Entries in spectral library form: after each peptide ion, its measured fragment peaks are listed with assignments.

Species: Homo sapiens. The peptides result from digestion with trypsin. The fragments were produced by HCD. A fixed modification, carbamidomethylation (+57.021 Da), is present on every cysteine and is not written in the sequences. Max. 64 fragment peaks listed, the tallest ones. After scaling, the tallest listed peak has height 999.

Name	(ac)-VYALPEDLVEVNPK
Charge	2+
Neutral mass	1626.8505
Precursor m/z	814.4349
| m/z | RA | ion |
| ----- | ----- | ----- |
| 110.071 | 397 |  |
| 114.091 | 104 | a(1) |
| 120.081 | 350 |  |
| 129.103 | 301 | y(1)-H2O |
| 130.087 | 93 | y(1)-NH3 |
| 133.043 | 112 |  |
| 136.076 | 246 | immonium Y |
| 143.118 | 89 |  |
| 147.113 | 160 | y(1) |
| 159.092 | 119 |  |
| 169.098 | 82 |  |
| 171.113 | 78 |  |
| 175.119 | 268 |  |
| 185.092 | 68 |  |
| 199.108 | 74 | internal PE-CO |
| 201.124 | 97 | internal DL-CO |
| 209.104 | 128 |  |
| 211.120 | 70 |  |
| 227.103 | 97 | internal PE |
| 229.119 | 84 | internal DL |
| 244.166 | 218 | y(2) |
| 277.155 | 609 | a(2) |
| 286.141 | 101 |  |
| 287.140 | 142 | b(2)-H2O |
| 304.162 | 154 |  |
| 305.150 | 838 | b(2) |
| 307.144 | 119 |  |
| 322.188 | 64 |  |
| 334.177 | 72 |  |
| 342.130 | 150 | internal PED |
| 344.091 | 79 |  |
| 358.161 | 76 | internal EDL |
| 358.209 | 157 | y(3) |
| 376.187 | 999 | b(3) |
| 427.220 | 124 |  |
| 435.271 | 143 |  |
| 455.214 | 216 | internal LPED |
| 457.278 | 112 | y(4) |
| 491.160 | 66 |  |
| 548.182 | 92 |  |
| 554.281 | 160 | internal PEDLV |
| 570.305 | 110 | y(10)++ |
| 586.321 | 119 | b(5) |
| 683.326 | 339 | internal PEDLVE |
| 734.341 | 75 |  |
| 782.393 | 129 |  |
| 798.477 | 72 | y(7) |
| 805.386 | 69 |  |
| 864.411 | 70 |  |
| 896.438 | 91 |  |
| 913.504 | 101 | y(8) |
| 942.359 | 72 |  |
| 942.432 | 104 |  |
| 1042.554 | 96 | b(9) |
| 1055.444 | 120 |  |
| 1139.595 | 699 | y(10) |
| 1168.537 | 70 |  |
| 1169.537 | 93 |  |
| 1191.517 | 113 |  |
| 1192.516 | 179 |  |
| 1211.609 | 77 |  |
| 1282.654 | 76 |  |
| 1316.617 | 117 |  |
| 1455.686 | 64 |  |
$$$$
Probability correct: 99%